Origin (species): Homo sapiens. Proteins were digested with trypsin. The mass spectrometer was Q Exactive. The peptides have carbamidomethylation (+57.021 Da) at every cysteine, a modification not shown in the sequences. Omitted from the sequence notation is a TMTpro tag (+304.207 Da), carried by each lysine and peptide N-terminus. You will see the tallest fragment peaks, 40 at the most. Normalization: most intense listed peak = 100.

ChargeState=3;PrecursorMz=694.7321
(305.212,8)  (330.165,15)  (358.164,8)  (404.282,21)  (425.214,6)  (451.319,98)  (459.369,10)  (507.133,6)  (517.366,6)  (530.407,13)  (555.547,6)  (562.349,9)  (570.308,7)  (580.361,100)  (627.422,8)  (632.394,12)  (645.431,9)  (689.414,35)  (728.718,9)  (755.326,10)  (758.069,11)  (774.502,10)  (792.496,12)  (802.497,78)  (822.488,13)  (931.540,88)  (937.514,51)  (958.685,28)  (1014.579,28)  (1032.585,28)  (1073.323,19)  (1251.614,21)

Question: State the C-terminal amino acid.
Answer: Residue: lysine (K).

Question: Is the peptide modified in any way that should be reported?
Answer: Modifications to report: none.

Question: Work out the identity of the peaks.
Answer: y1 +K 451.319, y2 +E 580.361, y4 +EL 822.488, y5 +D 937.514, b1 +V 404.282, b2 +I 517.366, b3 +D 632.394, b4 +G 689.414, b5 +L 802.497, b6 +E 931.540, b7 +T 1032.585, y2-H2O 562.349, b7-H2O 1014.579, a5 774.502, internal TLD 330.165, whole tag 305.212

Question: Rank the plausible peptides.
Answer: VIDGLETLDELEK
Estimated probability: 99%
Other candidates: none

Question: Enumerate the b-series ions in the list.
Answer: b1, b2, b3, b4, b5, b6 and b7.

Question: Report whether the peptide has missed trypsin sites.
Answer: No site was missed.

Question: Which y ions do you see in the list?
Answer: y1, y2, y4 and y5.